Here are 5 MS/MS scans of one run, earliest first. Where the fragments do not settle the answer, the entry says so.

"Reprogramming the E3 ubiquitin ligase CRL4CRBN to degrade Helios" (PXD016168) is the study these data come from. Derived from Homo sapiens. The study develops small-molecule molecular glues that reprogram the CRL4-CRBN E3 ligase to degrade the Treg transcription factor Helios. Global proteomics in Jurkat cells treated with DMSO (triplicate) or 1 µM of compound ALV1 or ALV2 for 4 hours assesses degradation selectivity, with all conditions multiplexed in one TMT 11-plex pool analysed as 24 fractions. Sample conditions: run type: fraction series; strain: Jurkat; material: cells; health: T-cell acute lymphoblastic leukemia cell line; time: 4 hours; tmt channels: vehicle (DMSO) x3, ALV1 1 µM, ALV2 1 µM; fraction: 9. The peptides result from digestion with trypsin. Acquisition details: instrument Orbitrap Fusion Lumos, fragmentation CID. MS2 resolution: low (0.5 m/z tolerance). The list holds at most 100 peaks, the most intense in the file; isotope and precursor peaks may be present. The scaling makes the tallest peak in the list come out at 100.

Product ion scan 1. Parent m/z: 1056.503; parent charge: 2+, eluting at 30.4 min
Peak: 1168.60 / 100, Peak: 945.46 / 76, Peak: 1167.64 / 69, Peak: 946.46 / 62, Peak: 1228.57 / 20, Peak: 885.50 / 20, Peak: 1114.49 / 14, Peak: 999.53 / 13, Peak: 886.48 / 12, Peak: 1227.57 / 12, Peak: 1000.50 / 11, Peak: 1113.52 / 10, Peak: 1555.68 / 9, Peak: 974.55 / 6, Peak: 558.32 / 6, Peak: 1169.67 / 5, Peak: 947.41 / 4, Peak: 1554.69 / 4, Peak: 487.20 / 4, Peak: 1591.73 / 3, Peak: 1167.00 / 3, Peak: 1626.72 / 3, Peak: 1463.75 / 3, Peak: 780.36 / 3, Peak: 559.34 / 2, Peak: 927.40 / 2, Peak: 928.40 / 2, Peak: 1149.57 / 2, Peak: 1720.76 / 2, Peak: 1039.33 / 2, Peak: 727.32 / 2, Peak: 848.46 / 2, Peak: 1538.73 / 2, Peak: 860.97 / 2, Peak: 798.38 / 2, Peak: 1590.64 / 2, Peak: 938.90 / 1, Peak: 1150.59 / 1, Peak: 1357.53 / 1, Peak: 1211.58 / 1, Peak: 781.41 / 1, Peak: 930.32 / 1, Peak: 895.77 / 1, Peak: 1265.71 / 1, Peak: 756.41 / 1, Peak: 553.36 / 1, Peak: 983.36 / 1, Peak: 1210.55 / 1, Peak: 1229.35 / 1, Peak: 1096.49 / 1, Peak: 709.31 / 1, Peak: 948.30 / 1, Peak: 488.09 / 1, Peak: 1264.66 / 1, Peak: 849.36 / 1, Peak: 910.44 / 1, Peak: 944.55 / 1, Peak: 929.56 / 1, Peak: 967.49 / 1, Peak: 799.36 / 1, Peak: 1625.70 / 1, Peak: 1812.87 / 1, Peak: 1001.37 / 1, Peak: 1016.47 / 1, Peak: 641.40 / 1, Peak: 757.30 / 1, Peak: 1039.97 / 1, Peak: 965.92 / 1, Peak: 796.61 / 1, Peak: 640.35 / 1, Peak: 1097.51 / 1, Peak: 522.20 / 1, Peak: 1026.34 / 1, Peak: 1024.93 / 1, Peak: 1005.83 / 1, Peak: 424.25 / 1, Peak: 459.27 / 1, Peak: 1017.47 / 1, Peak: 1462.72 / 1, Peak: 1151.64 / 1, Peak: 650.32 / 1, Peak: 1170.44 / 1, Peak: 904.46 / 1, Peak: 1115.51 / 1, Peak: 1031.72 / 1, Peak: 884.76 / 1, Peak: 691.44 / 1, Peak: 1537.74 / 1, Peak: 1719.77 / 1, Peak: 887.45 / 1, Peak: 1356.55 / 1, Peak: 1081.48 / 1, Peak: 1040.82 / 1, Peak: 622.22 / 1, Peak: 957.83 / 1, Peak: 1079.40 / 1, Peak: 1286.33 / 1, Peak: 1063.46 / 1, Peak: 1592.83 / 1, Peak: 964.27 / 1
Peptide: [TMT6plex]-AGEAPTENPAPPTQ[Deamidated]QSSAE (prob. 50%); or [TMT6plex]-AGEAPTENPAPPTQQ[Deamidated]SSAE (prob. 25%); or other (prob. 25%)
Fragment matches, assuming the first: b3 (487.20), b3 isotope (488.09), b4 (558.32), b4 isotope (559.34), b7 (885.50), b7 isotope (886.48), y9-H2O (927.40), y9 (945.46), b8 (999.53), y11 (1113.52), b10-H2O (1149.57), b10 (1167.64), y12 (1227.57), y15 (1554.69), b14 (1591.73), b14 isotope (1592.83)

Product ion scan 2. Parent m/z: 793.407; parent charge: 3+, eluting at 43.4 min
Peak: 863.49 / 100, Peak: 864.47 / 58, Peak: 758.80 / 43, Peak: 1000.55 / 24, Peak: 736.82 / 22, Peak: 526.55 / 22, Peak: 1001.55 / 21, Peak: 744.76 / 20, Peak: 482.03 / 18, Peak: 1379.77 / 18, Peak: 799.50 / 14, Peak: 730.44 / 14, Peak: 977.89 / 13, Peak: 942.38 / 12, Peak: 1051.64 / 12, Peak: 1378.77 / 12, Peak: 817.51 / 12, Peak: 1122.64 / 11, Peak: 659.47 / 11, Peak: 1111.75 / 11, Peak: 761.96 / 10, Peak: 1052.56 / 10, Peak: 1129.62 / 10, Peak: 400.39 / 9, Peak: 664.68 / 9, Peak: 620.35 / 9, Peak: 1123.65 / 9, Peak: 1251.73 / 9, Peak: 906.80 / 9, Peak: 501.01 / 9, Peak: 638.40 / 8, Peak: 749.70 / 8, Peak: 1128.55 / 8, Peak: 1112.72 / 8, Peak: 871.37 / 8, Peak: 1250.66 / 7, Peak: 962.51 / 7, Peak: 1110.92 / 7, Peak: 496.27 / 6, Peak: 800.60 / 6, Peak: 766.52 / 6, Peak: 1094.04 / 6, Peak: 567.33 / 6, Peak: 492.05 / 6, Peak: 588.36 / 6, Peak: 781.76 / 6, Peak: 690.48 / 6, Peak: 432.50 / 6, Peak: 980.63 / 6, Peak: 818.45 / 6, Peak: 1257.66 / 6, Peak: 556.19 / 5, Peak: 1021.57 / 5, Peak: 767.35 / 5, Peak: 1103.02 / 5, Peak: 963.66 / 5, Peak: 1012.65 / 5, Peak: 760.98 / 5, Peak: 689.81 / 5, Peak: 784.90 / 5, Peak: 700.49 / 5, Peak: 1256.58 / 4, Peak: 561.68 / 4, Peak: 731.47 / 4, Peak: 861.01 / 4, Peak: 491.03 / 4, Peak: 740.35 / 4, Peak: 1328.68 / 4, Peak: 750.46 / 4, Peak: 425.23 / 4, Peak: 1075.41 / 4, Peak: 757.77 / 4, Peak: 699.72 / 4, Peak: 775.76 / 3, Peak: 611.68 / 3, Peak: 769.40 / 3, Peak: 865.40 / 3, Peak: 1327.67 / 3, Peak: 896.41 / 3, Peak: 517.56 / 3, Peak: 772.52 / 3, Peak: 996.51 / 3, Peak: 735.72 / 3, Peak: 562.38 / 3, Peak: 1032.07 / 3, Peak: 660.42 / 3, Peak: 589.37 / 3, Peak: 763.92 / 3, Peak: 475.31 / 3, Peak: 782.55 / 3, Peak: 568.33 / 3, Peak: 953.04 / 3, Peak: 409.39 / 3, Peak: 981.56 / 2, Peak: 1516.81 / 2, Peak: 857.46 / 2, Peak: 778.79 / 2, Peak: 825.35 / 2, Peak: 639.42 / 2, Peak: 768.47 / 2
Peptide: [TMT6plex]-SASLAASYAAQQHPQAAASYR (prob. 99%)
Chemical formula: C100[13C]4H161N30[15N]O33; Backbone bonds with an ion: 16 of 20; Taxon: Homo sapiens; Cleavage: one end was not made by the enzyme
Fragment matches: y3 (425.23), b3 (475.31), y4 (496.27), y9++ (501.01), b9++ (526.55), y5 (567.33), y5 isotope (568.33), b4 (588.36), b4 isotope (589.37), y6 (638.40), y6 isotope (639.42), b5 (659.47), b5 isotope (660.42), y12++ or y19+++ (664.68), b6 (730.44), b6 isotope (731.47), b13++ (758.80), y7 (766.52), b7-H2O (799.50), b7-H2O isotope (800.60), b7 (817.51), b7 isotope (818.45), y8 (863.49), y8 isotope (864.47), b16++ (906.80), b17++ (942.38), b8-H2O (962.51), b8-H2O isotope (963.66), b18++ (977.89), b8 (980.63), b8 isotope (981.56), y9 (1000.55), b9 (1051.64), b10 (1122.64), b10 isotope (1123.65), y10 (1128.55), b11 (1250.66), y11 (1256.58), y12 (1327.67), b12 (1378.77)

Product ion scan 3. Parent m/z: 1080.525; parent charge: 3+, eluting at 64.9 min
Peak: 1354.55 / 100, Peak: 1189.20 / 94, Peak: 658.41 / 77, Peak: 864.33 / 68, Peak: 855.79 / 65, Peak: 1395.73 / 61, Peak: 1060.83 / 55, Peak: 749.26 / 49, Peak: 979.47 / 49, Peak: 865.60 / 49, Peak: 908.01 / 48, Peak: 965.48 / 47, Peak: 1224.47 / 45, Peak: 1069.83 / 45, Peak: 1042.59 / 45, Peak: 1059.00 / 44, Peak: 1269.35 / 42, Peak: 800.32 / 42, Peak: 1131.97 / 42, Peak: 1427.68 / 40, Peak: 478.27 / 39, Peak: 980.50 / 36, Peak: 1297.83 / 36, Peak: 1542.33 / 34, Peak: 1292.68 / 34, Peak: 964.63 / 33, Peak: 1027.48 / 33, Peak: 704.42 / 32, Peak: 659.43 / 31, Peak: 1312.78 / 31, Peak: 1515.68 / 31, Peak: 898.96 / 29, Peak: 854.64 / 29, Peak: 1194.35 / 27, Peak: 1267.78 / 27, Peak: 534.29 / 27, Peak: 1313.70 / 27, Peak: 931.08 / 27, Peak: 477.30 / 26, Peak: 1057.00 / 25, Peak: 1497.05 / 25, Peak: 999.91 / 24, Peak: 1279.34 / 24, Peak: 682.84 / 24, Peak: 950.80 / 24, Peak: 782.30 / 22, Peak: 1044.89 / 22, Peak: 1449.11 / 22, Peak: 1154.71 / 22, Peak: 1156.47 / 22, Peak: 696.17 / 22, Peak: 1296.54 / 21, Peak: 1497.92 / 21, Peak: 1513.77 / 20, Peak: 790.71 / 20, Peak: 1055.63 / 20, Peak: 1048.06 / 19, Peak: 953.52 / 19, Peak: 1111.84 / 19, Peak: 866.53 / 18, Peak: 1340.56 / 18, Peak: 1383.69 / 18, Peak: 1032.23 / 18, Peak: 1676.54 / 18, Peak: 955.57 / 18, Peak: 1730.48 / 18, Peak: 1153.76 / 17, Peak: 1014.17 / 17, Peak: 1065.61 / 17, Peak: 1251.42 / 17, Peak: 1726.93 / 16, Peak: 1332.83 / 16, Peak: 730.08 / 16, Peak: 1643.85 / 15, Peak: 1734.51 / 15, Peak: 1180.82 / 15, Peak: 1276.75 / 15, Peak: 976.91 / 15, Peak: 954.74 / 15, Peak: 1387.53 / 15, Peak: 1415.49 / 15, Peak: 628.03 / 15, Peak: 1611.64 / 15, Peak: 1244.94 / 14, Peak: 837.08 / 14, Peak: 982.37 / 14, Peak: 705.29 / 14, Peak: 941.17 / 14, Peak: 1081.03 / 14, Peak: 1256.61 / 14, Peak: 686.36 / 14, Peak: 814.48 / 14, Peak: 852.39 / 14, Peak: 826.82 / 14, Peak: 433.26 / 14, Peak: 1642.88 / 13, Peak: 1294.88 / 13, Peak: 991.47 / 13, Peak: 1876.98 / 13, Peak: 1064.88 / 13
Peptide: [TMT6plex]-QYHPVVEATQNTESNSNMDC[Carbamidomethyl]GLTGK[TMT6plex] with an M+1 precursor (prob. 98%)
Chemical formula: C129[13C]8H218N36[15N]2O48S2; Backbone bonds with an ion: 14 of 24; Taxon: Homo sapiens
Fragment matches: y2 (433.26), b6++ (477.30), y3 (534.29), b9++ (628.03), b3 (658.41), b3 isotope (659.43), y5-H2O (686.36), y5 (704.42), y5 isotope (705.29), b11++ (749.26), y6 (864.33), b6 (953.52), b15++ (964.63), y7 (979.47), y7 isotope (980.50), b17++ (1064.88), y9 (1224.47), b21++ (1296.54), b13 (1726.93)

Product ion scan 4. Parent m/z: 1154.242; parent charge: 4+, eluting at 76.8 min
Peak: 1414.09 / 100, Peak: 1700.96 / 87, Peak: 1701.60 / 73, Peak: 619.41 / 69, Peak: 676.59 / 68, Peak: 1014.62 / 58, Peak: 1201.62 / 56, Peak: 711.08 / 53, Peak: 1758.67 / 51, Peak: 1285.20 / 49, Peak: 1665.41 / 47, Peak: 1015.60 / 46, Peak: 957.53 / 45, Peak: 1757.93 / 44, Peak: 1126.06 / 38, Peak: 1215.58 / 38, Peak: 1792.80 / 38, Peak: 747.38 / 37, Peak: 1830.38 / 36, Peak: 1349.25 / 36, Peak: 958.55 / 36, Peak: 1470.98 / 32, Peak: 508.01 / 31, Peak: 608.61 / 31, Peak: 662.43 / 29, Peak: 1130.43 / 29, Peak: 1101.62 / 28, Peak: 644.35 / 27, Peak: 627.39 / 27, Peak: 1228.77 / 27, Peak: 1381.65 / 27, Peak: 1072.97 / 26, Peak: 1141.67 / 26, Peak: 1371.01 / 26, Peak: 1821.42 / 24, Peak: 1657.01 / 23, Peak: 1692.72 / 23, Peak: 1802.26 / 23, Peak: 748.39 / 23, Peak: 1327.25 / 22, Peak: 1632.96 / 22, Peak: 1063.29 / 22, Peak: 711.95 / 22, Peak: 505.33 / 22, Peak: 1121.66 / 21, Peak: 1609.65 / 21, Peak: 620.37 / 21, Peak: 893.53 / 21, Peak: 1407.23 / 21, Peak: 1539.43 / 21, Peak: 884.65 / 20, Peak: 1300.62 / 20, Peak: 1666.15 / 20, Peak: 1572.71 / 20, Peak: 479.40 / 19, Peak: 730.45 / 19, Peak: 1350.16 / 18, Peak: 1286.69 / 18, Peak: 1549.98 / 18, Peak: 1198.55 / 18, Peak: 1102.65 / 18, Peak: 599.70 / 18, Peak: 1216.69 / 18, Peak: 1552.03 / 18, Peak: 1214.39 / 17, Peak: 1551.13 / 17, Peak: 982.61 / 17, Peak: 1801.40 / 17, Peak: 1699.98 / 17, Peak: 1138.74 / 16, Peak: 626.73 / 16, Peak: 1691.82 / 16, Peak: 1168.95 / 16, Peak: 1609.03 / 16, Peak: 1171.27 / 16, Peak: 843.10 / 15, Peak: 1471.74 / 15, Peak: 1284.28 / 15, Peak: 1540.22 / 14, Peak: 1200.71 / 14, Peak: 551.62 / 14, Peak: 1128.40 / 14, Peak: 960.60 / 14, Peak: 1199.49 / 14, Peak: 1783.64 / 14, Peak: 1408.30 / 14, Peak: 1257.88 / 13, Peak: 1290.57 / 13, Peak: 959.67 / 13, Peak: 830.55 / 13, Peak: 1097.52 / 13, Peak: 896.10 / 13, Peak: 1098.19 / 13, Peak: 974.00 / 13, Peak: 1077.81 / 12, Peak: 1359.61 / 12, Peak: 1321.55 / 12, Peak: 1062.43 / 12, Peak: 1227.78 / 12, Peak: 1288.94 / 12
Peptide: [TMT6plex]-TDTDSSMERVS[Phospho]PSTC[Carbamidomethyl]C[Carbamidomethyl]SENNQEDC[Carbamidomethyl]DLANSGPLQNEK[TMT6plex] (prob. 65%); or [TMT6plex]-TDTDSSMERVSPS[Phospho]TC[Carbamidomethyl]C[Carbamidomethyl]SENNQEDC[Carbamidomethyl]DLANSGPLQNEK[TMT6plex] (prob. 10%); or [TMT6plex]-TDTDSS[Phospho]MERVSPSTC[Carbamidomethyl]C[Carbamidomethyl]SENNQEDC[Carbamidomethyl]DLANSGPLQNEK[TMT6plex] (prob. 5%); or [TMT6plex]-TDTDS[Phospho]SMERVSPSTC[Carbamidomethyl]C[Carbamidomethyl]SENNQEDC[Carbamidomethyl]DLANSGPLQNEK[TMT6plex] (prob. 5%)
Taxon: Homo sapiens
Fragment matches, assuming the first: y6++ (479.40), y2 (505.33), y7++ (508.01), y9++ (608.61), y3 (619.41), y3 isotope (620.37), b4-H2O (644.35), b4 (662.43), b10++ (676.59), b11-H3PO4++ (711.08), y4 (747.38), y4 isotope (748.39), y6 (957.53), b15++ (982.61), y7 (1014.62), y7 isotope (1015.60), b16++ (1062.43), y8 (1101.62), y8 isotope (1102.65), b18-H3PO4++ (1121.66), y9 (1215.58), y9 isotope (1216.69), y10 (1286.69), b23++ (1470.98)

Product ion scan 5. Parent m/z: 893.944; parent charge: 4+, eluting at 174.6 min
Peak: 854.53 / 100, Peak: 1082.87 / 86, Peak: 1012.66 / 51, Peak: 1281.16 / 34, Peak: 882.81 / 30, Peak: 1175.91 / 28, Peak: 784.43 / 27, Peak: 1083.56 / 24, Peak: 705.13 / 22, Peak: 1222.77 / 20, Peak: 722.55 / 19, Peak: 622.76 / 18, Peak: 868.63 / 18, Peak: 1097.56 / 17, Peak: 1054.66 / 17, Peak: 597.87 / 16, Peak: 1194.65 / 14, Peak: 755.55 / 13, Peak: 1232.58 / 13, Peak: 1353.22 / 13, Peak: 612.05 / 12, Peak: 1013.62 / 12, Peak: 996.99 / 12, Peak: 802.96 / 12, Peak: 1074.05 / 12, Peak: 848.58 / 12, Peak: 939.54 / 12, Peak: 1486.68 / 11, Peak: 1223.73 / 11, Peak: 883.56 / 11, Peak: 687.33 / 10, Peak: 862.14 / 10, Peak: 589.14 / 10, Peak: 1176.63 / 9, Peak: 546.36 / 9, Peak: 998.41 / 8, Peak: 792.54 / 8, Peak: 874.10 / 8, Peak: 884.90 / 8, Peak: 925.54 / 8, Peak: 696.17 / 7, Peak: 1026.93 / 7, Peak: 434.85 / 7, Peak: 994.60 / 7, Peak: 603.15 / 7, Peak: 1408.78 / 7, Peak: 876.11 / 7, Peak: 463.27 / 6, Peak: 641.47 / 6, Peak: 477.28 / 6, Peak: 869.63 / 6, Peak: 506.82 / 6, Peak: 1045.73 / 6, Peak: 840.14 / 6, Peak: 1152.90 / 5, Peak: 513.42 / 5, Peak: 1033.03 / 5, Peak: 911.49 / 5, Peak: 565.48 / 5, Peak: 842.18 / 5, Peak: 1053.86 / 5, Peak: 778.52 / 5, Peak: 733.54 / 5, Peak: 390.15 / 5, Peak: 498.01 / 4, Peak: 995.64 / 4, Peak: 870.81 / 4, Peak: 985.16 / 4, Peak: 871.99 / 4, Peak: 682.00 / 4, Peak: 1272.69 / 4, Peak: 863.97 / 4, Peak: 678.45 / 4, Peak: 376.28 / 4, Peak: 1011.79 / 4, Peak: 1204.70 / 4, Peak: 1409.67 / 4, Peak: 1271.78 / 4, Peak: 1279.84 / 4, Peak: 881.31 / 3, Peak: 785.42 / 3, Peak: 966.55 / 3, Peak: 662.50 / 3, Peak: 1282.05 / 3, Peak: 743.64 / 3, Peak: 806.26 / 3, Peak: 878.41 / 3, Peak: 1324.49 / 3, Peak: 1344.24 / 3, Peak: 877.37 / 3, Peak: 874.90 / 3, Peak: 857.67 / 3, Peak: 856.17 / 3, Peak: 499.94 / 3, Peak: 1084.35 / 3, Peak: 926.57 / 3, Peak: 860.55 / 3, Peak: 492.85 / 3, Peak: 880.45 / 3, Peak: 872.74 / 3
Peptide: [TMT6plex]-IGIQNLGSPLWGDDIC[Carbamidomethyl]C[Carbamidomethyl]AEN[Deamidated]GGNSHSLTK[TMT6plex] (prob. 85%); or [TMT6plex]-IGIQNLGSPLWGDDIC[Carbamidomethyl]C[Carbamidomethyl]AENGGN[Deamidated]SHSLTK[TMT6plex] (prob. 5%)
Chemical formula: C146[13C]8H244N40[15N]2O51S2; Backbone bonds with an ion: 16 of 28; Taxon: Homo sapiens
Fragment matches, assuming the first: y1 (376.28), y2 (477.28), b3 (513.42), y14+++ (589.14), b10++ (612.05), b4 (641.47), y11++ (687.33), b11++ (705.13), y18+++ (722.55), b5 (755.55), y19+++ (784.43), y13++ (802.96), b14++ (848.58), y21+++ (854.53), b6 (868.63), b6 isotope (869.63), y14-H2O++ (874.10), y14++ (882.81), b7 (925.54), b7 isotope (926.57), y15++ (939.54), b8-H2O (994.60), y16++ (996.99), b8 (1012.66), b8 isotope (1013.62), y17++ or y8-H2O (1054.66), y18-H2O++ (1074.05), y18++ (1082.87), y19++ (1175.91), b10 or b20++ (1222.77), y20++ (1232.58), y21++ (1281.16), y23++ (1353.22), b11 (1408.78)